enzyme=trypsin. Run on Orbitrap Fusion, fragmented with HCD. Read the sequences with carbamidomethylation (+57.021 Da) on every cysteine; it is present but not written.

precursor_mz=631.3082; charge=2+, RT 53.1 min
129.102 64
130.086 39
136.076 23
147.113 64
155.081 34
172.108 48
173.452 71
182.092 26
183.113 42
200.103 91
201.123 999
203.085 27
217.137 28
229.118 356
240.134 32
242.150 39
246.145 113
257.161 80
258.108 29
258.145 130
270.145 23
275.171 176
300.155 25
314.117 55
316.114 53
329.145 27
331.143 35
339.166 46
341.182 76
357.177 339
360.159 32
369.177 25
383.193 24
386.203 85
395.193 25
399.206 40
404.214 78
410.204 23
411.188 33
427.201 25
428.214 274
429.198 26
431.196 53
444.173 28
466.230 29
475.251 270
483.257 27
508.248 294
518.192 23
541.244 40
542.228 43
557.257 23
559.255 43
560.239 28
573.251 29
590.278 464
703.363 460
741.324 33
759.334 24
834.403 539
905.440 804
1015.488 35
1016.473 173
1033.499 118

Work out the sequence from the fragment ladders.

The precursor ion at m/z 631.3082 carries charge 2+, so its neutral mass is 1260.602 Da.

y-ion ladder, read starting at the C-terminus, from H2O plus a proton (19.018):
y1 147.113: +128.095 = K
y2 275.171: +128.058 = Q
y3 404.214: +129.043 = E
y4 475.251: +71.037 = A
y5 590.278: +115.027 = D
y6 703.363: +113.085 = L/I
y7 834.403: +131.040 = M
y8 905.440: +71.037 = A
y9 1033.499: +128.059 = Q
From: last y ion; to: whole peptide (MH+); difference: 228.11 = a mass that would fit D + L/I, or E + V, or M + P

The b-ion series, read from the N-terminus, with a start of 1.007 (one proton):
b2 229.118: +228.111 = a mass that would fit D + L/I, or E + V, or M + P
b3 357.177: +128.059 = Q
b4 428.214: +71.037 = A
b5 559.255: +131.041 = M

Sequence with mass gaps: <gap 228.111>QAMLDAEQK. Each L may be isoleucine.

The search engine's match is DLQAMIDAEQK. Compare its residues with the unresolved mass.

The gap of 228.111 is DL, calculated 228.111.
Calculated mass 1260.602 Da; observed 1260.602 Da.

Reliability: 99%
What each peak is:
m/z 129.102: y1-H2O
m/z 130.086: y1-NH3
m/z 147.113: y1
m/z 172.108: int(QA-CO)
m/z 200.103: int(QA)
m/z 201.123: a2
m/z 203.085: int(AM)
m/z 229.118: b2
m/z 242.150: int(LQ)
m/z 257.161: y2-H2O
m/z 258.108: int(EQ)
m/z 258.145: y2-NH3
m/z 275.171: y2
m/z 300.155: int(IDA)
m/z 316.114: int(DAE)
m/z 329.145: int(AEQ)
m/z 331.143: int(QAM)
m/z 339.166: b3-H2O
m/z 357.177: b3
m/z 360.159: int(MID)
m/z 386.203: y3-H2O
m/z 404.214: y3
m/z 410.204: b4-H2O
m/z 411.188: b4-NH3
m/z 428.214: b4
m/z 429.198: int(IDAE)
m/z 431.196: int(AMID)
m/z 444.173: int(DAEQ)
m/z 475.251: y4
m/z 508.248: y9-H2O²⁺
m/z 541.244: b5-H2O
m/z 542.228: b5-NH3
m/z 559.255: b5
m/z 573.251: y5-NH3
m/z 590.278: y5
m/z 703.363: y6
m/z 834.403: y7
m/z 905.440: y8
m/z 1015.488: y9-H2O
m/z 1016.473: y9-NH3
m/z 1033.499: y9